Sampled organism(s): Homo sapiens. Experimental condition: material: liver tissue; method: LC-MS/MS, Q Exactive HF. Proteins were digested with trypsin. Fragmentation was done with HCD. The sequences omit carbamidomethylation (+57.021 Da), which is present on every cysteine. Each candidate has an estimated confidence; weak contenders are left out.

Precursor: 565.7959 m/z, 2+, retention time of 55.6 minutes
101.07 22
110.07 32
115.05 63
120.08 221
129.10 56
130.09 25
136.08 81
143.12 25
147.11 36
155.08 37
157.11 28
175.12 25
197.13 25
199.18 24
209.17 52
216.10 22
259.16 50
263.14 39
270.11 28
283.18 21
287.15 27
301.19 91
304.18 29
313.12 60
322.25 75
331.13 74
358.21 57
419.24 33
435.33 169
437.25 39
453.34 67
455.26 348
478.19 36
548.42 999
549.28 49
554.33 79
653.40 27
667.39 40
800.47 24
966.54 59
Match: (carb)-ATDFVVPGPGK
Probability correct: 99%
Modified residues: carbamylation on the N-terminus | Chemical formula: C51H79N13O16 | Theoretical neutral mass: 1129.5768 Da | Matched intensity: 38% | From protein: Isocitrate dehydrogenase [NADP] cytoplasmic (IDH1, O75874) | Protein positions: 141-151 | Species: Homo sapiens | Measured neutral mass: 1129.577 Da
What each peak is: 115.05 b1; 120.08 imm(F); 129.10 y1-H2O; 130.09 y1-NH3; 147.11 y1; 216.10 b2; 283.18 y3-H2O; 301.19 y3; 313.12 b3-H2O; 331.13 b3; 358.21 y4; 455.26 y5; 478.19 b4; 554.33 y6; 653.40 y7; 800.47 y8